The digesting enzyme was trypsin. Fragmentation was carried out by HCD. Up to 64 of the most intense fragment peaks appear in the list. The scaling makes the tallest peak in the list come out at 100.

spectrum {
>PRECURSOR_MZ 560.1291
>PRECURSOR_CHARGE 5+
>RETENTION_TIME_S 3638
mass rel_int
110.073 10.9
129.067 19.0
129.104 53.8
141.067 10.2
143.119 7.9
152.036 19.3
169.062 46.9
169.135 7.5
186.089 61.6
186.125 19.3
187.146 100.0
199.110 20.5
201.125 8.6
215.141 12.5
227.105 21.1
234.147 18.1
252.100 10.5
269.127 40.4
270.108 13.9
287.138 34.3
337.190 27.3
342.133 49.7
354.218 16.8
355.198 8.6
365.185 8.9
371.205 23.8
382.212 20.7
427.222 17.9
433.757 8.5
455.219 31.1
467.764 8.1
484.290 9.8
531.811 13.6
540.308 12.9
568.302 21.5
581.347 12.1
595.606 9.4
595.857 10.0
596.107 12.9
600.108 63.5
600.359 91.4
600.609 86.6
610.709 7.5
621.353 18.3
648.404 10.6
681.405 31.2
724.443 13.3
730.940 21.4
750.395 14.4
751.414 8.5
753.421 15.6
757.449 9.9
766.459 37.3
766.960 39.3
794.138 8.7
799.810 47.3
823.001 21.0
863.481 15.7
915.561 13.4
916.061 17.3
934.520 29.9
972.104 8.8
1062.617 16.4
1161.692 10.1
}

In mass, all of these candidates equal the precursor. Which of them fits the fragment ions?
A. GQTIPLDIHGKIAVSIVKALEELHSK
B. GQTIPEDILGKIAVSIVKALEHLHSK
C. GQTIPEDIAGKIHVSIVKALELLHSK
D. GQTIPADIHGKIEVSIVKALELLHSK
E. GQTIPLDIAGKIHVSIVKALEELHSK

B. The counts of b and y ions that match are 6 for A, 24 for B, 9 for C, 7 for D and 7 for E.

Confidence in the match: 0.99
Peak labels:
- y2, 234.147
- y3, 371.205
- y4, 484.290
- y5, 621.353
- y6, 750.395
- y7, 863.481
- y8, 934.520
- y8++, 467.764
- y9, 1062.617
- y9++, 531.811
- y10, 1161.692
- y10++, 581.347
- y12++, 681.405
- y13++, 730.940
- y14++, 766.459
- y15++, 823.001
- y17++, 915.561
- y17+++, 610.709
- y18++, 972.104
- y18+++, 648.404
- y20+++, 724.443
- y22+++, 799.810
- b2, 186.089
- b3, 287.138
- y1-H2O, 129.104
- y14-H2O++, 757.449
- b2-NH3, 169.062
- b3-H2O, 269.127
- b3-NH3, 270.108
- b4-H2O, 382.212
- b15-NH3++, 753.421
- internal GK, 186.125
- internal TI-CO, 187.146
- internal PE-CO, 199.110
- internal SI, 201.125
- internal TI, 215.141
- internal PE, 227.105
- internal PED, 342.133
- internal IPED, 455.219
- internal PEDIL, 568.302
- H immonium, 110.073
- y14++ isotope, 766.960
- y17++ isotope, 916.061